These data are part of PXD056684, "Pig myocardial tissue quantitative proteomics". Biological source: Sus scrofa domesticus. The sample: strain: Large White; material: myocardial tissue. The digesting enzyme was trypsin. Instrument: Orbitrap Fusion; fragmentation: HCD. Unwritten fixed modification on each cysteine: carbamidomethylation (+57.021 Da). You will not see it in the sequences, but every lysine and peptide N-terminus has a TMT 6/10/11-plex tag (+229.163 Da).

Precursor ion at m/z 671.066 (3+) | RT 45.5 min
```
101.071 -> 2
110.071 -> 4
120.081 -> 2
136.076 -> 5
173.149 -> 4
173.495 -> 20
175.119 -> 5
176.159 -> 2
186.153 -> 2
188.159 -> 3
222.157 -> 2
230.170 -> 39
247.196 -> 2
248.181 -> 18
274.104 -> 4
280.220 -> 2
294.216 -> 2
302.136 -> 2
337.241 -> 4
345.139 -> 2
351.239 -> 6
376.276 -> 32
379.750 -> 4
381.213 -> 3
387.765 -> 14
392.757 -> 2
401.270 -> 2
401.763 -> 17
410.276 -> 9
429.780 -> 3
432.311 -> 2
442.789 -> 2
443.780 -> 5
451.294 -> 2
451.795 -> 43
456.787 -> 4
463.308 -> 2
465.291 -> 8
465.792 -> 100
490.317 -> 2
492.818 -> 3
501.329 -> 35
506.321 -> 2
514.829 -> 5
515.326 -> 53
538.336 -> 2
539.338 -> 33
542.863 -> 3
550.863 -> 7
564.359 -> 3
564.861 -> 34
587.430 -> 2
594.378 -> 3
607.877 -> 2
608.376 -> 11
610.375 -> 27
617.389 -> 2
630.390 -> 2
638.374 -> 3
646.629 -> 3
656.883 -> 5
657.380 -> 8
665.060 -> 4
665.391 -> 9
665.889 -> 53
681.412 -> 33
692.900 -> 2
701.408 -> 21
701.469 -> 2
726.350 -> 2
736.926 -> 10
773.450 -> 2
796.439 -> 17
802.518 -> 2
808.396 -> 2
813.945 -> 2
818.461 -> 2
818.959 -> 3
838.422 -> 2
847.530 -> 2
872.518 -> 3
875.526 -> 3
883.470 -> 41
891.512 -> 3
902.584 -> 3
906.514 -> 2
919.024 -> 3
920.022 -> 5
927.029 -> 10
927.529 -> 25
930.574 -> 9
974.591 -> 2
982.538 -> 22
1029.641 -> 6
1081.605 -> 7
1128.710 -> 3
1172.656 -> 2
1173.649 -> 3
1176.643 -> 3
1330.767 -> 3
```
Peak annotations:
376.276 → y1 +K
539.338 → y2 +Y
610.375 → y3 +A
681.412 → y4 +A
796.439 → y5 +D
883.470 → y6 +S
982.538 → y7 +V
1081.605 → y8 +V
587.430 → b1 +K
294.216 → b1^2+
701.469 → b2 +N
351.239 → b2^2+
802.518 → b3 +T
401.763 → b3^2+
930.574 → b4 +Q
465.792 → b4^2+
1029.641 → b5 +V
515.326 → b5^2+
1128.710 → b6 +V
564.861 → b6^2+
608.376 → b7^2+ +S
1330.767 → b8 +D
665.889 → b8^2+
701.408 → b9^2+ +A
736.926 → b10^2+ +A
818.461 → b11^2+ +Y
392.757 → b3-H2O^2+
456.787 → b4-H2O^2+
506.321 → b5-H2O^2+
656.883 → b8-H2O^2+
657.380 → b8-NH3^2+
692.900 → b9-NH3^2+
902.584 → a4
665.060 → parent-H2O^3+
665.391 → parent-NH3^3+
274.104 → SDA internal
302.136 → VSD internal
345.139 → SDAA internal
101.071 → immonium Q
136.076 → immonium Y
230.170 → whole tag
818.959 → b11^2+ isotope
Assignment: KNTQVVSDAAYK
Match probability: 0.99
PTMs: only the fixed ones | Formula: C81[13C]12H154N19[15N]3O26 | Intensity explained: 67% | Cleavages seen: 11 of 11 | Measured neutral mass: 2010.176 Da